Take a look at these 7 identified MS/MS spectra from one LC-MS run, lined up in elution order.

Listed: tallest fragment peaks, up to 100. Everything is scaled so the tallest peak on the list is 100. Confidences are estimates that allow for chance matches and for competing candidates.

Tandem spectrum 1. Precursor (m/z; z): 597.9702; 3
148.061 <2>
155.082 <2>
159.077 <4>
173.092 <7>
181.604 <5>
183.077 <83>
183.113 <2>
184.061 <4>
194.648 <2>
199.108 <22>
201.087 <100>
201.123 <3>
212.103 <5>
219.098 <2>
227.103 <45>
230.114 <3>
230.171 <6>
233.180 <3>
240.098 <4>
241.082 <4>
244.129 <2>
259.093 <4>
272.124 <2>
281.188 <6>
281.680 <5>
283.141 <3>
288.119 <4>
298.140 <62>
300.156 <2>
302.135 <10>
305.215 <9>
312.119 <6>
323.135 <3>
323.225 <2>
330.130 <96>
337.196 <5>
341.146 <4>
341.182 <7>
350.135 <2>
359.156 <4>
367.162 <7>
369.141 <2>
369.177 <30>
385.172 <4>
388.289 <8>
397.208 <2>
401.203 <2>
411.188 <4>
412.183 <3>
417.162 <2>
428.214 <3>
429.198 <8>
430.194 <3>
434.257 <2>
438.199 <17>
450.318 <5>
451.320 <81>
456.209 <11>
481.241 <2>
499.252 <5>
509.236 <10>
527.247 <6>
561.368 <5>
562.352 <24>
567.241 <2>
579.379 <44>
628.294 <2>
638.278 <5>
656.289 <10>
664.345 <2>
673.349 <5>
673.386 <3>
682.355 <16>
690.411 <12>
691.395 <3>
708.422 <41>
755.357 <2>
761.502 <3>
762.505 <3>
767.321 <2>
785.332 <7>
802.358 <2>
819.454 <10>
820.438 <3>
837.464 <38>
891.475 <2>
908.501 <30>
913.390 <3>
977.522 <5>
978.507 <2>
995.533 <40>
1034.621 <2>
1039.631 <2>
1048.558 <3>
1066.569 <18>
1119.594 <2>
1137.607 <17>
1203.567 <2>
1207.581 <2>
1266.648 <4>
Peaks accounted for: 451.320 y1+ +K(+304.21); 579.379 y2+ +Q; 708.422 y3+ +E; 837.464 y4+ +E; 908.501 y5+ +A; 995.533 y6+ +S; 1066.569 y7+ +A; 1137.607 y8+ +A; 1266.648 y9+ +E; 682.355 y10++ +P; 201.087 b2+ +(+42.01)-SA; 330.130 b3+ +E; 429.198 b4+ +V; 561.368 y2-H2O+; 562.352 y2-NH3+; 281.680 y2-NH3++; 690.411 y3-H2O+; 691.395 y3-NH3+; 819.454 y4-H2O+; 820.438 y4-NH3+; 891.475 y5-NH3+; 977.522 y6-H2O+; 978.507 y6-NH3+; 1048.558 y7-H2O+; 1119.594 y8-H2O+; 673.349 y10-H2O++; 183.077 b2-H2O+; 312.119 b3-H2O+; 411.188 b4-H2O+; 173.092 a2+; 302.135 a3+; 401.203 a4+; 159.077 internal AS; 199.108 internal PE-CO; 212.103 internal AAS-H2O; 227.103 internal PE; 230.114 internal AAS; 241.082 internal EE-H2O; 259.093 internal EE; 272.124 internal EAA; 288.119 internal SAE; 298.140 internal PEA; 300.156 internal AEV; 359.156 internal EAAS; 369.177 internal PEAA; 397.208 internal AEVP; 417.162 internal SAEE; 456.209 internal PEAAS; 527.247 internal PEAASA; 305.215 cleaved tag
Best candidate: (+42.01)-SAEVPEAASAEEQK(+304.21)
Confidence in the match: 99%
Share of listed intensity explained: 83%; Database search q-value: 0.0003; Measured neutral mass: 1790.889 Da

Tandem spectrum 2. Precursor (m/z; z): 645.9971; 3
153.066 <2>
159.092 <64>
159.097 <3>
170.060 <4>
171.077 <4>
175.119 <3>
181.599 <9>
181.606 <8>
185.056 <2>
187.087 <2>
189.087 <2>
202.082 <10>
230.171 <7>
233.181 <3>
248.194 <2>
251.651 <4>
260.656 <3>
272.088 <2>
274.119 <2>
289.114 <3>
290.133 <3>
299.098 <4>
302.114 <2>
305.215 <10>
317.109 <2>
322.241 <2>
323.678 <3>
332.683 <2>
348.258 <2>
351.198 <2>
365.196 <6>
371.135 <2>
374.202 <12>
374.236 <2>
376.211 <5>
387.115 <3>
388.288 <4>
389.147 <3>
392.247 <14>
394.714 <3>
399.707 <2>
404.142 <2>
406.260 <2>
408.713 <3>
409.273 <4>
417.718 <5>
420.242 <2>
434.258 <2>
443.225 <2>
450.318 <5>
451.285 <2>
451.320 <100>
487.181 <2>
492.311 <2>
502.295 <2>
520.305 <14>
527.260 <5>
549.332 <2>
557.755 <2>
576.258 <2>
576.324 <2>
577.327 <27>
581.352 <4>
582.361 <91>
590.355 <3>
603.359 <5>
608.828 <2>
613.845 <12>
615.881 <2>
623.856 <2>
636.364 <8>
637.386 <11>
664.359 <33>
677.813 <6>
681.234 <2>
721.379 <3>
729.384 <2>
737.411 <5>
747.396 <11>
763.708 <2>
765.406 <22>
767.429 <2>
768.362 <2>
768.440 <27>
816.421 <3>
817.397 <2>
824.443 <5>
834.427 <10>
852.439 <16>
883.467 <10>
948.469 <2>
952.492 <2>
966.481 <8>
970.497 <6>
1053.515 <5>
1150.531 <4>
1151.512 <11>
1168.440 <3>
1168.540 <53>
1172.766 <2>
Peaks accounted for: 451.320 y1+ +K(+304.21); 582.361 y2+ +M; 768.440 y3+ +W; 883.467 y4+ +D; 970.497 y5+ +S; 392.247 b1+ +(+304.21)-S; 520.305 b2+ +Q; 577.327 b3+ +G; 664.359 b4+ +S; 765.406 b5+ +T; 852.439 b6+ +S; 966.481 b7+ +N; 1053.515 b8+ +S; 1168.540 b9+ +D; 376.211 y3-NH3++; 952.492 y5-H2O+; 502.295 b2-H2O+; 747.396 b5-H2O+; 834.427 b6-H2O+; 948.469 b7-H2O+; 1150.531 b9-H2O+; 1151.512 b9-NH3+; 492.311 a2+; 549.332 a3+; 636.364 a4+; 737.411 a5+; 824.443 a6+; 171.077 internal ST-H2O; 189.087 internal ST; 202.082 internal SN; 274.119 internal DW-CO; 289.114 internal SNS; 299.098 internal NSD-H2O; 302.114 internal DW; 317.109 internal NSD; 371.135 internal SDW-H2O; 389.147 internal SDW; 404.142 internal SNSD; 159.092 immonium W; 305.215 cleaved tag
Best candidate: (+304.21)-SQGSTSNSDWMK(+304.21)
Confidence in the match: 99%
Share of listed intensity explained: 74%; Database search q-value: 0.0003; Measured neutral mass: 1934.969 Da

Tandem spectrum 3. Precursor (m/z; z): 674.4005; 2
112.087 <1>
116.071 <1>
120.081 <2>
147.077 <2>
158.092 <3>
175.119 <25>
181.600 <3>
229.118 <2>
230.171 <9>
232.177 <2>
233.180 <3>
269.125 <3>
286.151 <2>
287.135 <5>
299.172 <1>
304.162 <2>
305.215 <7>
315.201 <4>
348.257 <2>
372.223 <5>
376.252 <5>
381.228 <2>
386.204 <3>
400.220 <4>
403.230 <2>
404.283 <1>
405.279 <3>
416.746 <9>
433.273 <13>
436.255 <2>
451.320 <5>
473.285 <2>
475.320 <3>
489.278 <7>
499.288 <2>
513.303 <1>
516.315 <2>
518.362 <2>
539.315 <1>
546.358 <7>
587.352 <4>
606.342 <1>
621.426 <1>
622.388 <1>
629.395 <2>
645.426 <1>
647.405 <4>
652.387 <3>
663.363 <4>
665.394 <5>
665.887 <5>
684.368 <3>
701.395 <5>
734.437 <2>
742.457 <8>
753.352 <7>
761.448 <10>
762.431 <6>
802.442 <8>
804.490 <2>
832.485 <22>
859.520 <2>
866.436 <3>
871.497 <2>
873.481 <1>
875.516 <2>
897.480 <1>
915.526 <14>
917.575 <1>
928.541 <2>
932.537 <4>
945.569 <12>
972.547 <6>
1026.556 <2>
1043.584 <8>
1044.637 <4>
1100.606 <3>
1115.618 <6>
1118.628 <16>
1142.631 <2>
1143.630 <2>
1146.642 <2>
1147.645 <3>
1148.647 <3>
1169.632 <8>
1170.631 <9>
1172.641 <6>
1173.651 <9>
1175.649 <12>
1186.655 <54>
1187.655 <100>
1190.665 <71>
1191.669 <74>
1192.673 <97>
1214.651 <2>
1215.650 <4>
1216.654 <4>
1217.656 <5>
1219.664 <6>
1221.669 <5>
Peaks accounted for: 175.119 y1+ +R; 473.285 y4+ +GLQ; 742.457 y7+ +GVL; 871.497 y8+ +E; 436.255 y8++; 972.547 y9+ +T; 376.252 b1+ +(+304.21)-A; 606.342 b3+ +TE; 663.363 b4+ +G; 762.431 b5+ +V; 875.516 b6+ +L; 932.537 b7+ +G; 158.092 y1-NH3+; 286.151 y2-NH3+; 348.257 a1+; 734.437 a5+; 665.394 p-H2O++; 665.887 p-NH3++; 112.087 immonium R-NH3; 305.215 cleaved tag
Best candidate: (+304.21)-ATEGVLGLQR
Confidence in the match: 90%
Share of listed intensity explained: 11%; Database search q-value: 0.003; Measured neutral mass: 1346.786 Da

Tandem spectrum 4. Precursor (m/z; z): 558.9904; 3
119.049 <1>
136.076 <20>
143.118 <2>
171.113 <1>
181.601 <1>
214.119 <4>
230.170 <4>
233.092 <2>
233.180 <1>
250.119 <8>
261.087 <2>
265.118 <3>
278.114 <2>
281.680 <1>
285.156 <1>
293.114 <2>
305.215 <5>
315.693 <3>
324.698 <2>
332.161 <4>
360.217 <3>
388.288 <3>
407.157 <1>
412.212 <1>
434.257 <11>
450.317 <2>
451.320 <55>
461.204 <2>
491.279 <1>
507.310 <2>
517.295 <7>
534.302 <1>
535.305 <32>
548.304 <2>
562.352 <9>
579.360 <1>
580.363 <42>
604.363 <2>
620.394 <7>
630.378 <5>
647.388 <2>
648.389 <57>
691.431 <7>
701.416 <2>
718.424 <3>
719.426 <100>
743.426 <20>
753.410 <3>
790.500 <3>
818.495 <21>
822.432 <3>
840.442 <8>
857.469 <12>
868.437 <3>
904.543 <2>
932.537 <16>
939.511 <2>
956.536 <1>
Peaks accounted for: 451.320 y1+ +K(+304.21); 580.363 y2+ +E; 743.426 y3+ +Y; 857.469 y4+ +N; 956.536 y5+ +V; 434.257 b1+ +(+304.21)-E; 535.305 b2+ +T; 648.389 b3+ +L; 719.426 b4+ +A; 818.495 b5+ +V; 932.537 b6+ +N; 562.352 y2-H2O+; 281.680 y2-H2O++; 840.442 y4-NH3+; 939.511 y5-NH3+; 517.295 b2-H2O+; 630.378 b3-H2O+; 701.416 b4-H2O+; 507.310 a2+; 620.394 a3+; 691.431 a4+; 790.500 a5+; 904.543 a6+; 143.118 internal AV-CO; 171.113 internal AV; 214.119 internal VN; 250.119 internal NY-CO; 265.118 internal YE-CO; 278.114 internal NY; 285.156 internal AVN; 293.114 internal YE; 407.157 internal NYE; 136.076 immonium Y; 305.215 cleaved tag
Best candidate: (+304.21)-ETLAVNYEK(+304.21)
Confidence in the match: 99%
Share of listed intensity explained: 90%; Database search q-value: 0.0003; Measured neutral mass: 1673.949 Da

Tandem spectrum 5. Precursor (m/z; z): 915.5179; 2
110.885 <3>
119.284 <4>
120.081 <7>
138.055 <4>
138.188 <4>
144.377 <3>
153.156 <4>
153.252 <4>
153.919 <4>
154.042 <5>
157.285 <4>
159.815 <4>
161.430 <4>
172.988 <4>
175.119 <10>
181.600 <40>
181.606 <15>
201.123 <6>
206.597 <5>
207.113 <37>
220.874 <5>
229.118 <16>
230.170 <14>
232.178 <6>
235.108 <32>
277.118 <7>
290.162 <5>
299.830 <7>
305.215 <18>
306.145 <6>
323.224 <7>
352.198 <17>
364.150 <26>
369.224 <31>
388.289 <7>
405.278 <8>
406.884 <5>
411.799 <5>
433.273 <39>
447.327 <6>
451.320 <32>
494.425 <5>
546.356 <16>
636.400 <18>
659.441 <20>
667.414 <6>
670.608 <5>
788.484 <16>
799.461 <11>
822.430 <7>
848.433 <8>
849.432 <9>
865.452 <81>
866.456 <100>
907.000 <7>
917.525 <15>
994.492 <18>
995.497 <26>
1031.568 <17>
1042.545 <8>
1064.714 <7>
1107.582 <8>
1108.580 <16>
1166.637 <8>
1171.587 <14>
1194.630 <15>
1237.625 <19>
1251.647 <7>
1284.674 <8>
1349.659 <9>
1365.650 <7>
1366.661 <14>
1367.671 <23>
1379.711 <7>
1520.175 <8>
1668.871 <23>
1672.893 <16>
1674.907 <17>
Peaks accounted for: 451.320 y1+ +K(+304.21); 636.400 y3+ +GQ; 799.461 y4+ +Y; 1042.545 y6+ +EN; 1171.587 y7+ +E; 1284.674 y8+ +L; 433.273 b1+ +(+304.21)-Q; 546.356 b2+ +I; 659.441 b3+ +L; 788.484 b4+ +E; 917.525 b5+ +E; 1031.568 b6+ +N; 1194.630 b7+ +Y; 1251.647 b8+ +G; 1379.711 b9+ +Q; 405.278 a1+; 1166.637 a7+; 907.000 p-NH3++; 305.215 cleaved tag
Best candidate: (+304.21)-QILEENYGQK(+304.21)
Confidence in the match: 99%
Share of listed intensity explained: 26%; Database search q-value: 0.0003; Measured neutral mass: 1829.021 Da

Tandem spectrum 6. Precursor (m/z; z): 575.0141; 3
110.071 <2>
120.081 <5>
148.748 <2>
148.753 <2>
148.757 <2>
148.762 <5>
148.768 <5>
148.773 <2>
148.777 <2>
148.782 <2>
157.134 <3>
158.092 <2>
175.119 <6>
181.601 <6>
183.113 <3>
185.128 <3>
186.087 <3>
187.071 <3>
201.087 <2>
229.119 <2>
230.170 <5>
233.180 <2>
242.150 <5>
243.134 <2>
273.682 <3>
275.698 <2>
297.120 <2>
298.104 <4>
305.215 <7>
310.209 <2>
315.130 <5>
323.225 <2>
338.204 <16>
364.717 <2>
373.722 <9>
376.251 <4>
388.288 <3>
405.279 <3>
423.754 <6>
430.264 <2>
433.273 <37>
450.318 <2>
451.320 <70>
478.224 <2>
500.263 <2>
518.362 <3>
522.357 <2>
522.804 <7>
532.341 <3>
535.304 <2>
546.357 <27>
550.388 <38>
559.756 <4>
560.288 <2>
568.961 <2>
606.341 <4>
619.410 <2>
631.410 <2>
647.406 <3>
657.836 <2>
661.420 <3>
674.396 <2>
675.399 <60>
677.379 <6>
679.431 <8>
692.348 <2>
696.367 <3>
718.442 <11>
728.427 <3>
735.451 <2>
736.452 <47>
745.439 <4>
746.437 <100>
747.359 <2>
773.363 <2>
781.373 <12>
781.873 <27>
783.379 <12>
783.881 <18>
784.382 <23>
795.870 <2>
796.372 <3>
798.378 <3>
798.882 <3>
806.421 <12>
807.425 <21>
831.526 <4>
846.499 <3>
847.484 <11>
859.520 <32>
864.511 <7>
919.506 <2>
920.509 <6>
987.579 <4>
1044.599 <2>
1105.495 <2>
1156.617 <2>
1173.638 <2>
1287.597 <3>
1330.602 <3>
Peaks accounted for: 451.320 y1+ +K(+304.21); 550.388 y2+ +V; 275.698 y2++; 679.431 y3+ +E; 736.452 y4+ +G; 864.511 y5+ +Q; 433.273 b1+ +(+304.21)-Q; 546.357 b2+ +I; 675.399 b3+ +E; 746.437 b4+ +A; 859.520 b5+ +L; 987.579 b6+ +Q; 1044.599 b7+ +G; 1173.638 b8+ +E; 661.420 y3-H2O+; 718.442 y4-H2O+; 846.499 y5-H2O+; 847.484 y5-NH3+; 423.754 y5-H2O++; 728.427 b4-H2O+; 1156.617 b8-NH3+; 405.279 a1+; 518.362 a2+; 647.406 a3+; 831.526 a5+; 157.134 internal AL-CO; 158.092 internal QG-CO; 185.128 internal AL; 186.087 internal QG; 187.071 internal GE; 201.087 internal EA; 229.119 internal EV; 242.150 internal LQ; 243.134 internal IE; 297.120 internal QGE-H2O; 315.130 internal QGE; 305.215 cleaved tag
Best candidate: (+304.21)-QIEALQGEVK(+304.21)
Confidence in the match: 99%
Share of listed intensity explained: 63%; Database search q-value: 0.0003; Measured neutral mass: 1722.020 Da

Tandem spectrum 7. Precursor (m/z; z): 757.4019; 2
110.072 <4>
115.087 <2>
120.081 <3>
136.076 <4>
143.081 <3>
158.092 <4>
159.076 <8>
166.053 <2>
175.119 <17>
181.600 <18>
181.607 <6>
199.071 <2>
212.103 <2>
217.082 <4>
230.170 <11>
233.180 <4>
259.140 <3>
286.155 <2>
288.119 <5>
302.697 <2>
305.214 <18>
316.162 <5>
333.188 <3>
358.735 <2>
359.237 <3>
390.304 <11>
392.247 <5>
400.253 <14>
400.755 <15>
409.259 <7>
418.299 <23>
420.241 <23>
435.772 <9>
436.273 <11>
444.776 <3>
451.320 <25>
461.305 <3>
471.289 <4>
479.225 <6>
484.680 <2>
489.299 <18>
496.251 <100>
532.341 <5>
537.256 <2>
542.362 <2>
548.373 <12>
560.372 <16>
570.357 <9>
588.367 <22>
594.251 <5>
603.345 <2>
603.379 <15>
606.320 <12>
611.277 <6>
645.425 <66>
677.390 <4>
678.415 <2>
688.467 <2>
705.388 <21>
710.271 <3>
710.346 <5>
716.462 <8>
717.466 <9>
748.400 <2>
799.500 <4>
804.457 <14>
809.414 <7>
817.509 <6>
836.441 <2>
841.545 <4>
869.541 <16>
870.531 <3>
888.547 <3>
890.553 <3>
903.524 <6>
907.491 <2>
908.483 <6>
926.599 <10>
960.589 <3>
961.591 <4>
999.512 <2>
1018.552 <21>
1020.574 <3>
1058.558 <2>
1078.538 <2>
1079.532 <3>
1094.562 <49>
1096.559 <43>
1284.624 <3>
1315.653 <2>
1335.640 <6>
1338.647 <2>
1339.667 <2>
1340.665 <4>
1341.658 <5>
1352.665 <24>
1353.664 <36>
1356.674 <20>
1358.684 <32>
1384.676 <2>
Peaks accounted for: 175.119 y1+ +R; 333.188 y3+ +GT; 496.251 y4+ +Y; 611.277 y5+ +D; 710.346 y6+ +V; 809.414 y7+ +V; 908.483 y8+ +V; 1094.562 y9+ +W; 420.241 b1+ +(+304.21)-D; 606.320 b2+ +W; 705.388 b3+ +V; 804.457 b4+ +V; 903.524 b5+ +V; 1018.552 b6+ +D; 158.092 y1-NH3+; 259.140 y2-NH3+; 316.162 y3-NH3+; 479.225 y4-NH3+; 594.251 y5-NH3+; 392.247 a1+; 677.390 a3+; 748.400 p-H2O++; 136.076 immonium Y; 305.214 cleaved tag
Best candidate: (+304.21)-DWVVVDYGTR
Confidence in the match: 99%
Share of listed intensity explained: 35%; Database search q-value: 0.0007; Measured neutral mass: 1512.789 Da

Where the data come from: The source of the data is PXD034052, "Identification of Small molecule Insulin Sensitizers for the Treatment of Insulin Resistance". The sample was taken from Mus musculus. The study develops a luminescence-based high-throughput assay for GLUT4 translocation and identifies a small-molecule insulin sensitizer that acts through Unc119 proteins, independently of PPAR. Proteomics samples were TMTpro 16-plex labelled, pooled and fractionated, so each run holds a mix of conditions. The sample: multiplex: pooled TMTpro-16plex channels of mixed experimental conditions. enzyme=trypsin. The instrument was Orbitrap Eclipse, and the fragmentation method was HCD.